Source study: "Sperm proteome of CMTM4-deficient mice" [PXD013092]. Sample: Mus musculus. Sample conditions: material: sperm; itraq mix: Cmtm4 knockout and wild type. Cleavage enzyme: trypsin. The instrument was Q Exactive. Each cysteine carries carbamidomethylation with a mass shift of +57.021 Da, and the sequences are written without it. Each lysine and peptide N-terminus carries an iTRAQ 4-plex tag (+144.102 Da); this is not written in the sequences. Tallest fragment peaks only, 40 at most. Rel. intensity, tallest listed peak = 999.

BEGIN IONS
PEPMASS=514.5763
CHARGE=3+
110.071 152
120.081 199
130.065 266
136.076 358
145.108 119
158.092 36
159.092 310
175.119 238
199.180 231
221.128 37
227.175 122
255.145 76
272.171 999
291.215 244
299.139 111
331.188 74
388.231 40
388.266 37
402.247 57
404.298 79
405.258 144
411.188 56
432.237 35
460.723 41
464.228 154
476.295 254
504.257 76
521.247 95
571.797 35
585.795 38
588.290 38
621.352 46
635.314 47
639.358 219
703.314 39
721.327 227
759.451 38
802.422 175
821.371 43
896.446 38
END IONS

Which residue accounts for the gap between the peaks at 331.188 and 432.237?
The separation is 101.049, consistent with threonine (T) at residue mass 101.048.

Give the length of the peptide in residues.
The peptide has 11 residues.

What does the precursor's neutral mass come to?
Neutral mass: 1540.707 Da; formula: (m/z − 1.00728) × 3.

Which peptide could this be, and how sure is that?
WTSSDWTFDPR (99%)

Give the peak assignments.
y2 272.17
immonium W 159.09
y1 175.12
b5 721.33
immonium F 120.08
whole tag 145.11
y2-NH3 255.15
b1 331.19
y5 635.31
b5-H2O 703.31
b4-H2O 588.29
y1-NH3 158.09
b2 432.24

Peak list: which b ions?
b1, b2 and b5.

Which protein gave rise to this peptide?
Kynurenine--oxoglutarate transaminase 3 (Kyat3, Q71RI9), residues 189 to 199.

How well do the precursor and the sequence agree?
That is an error of +0.1 ppm, since the calculated m/z is 514.5762.

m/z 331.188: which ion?
m/z 331.188 is labelled b1, which refers to the first residue (W), charge 1+.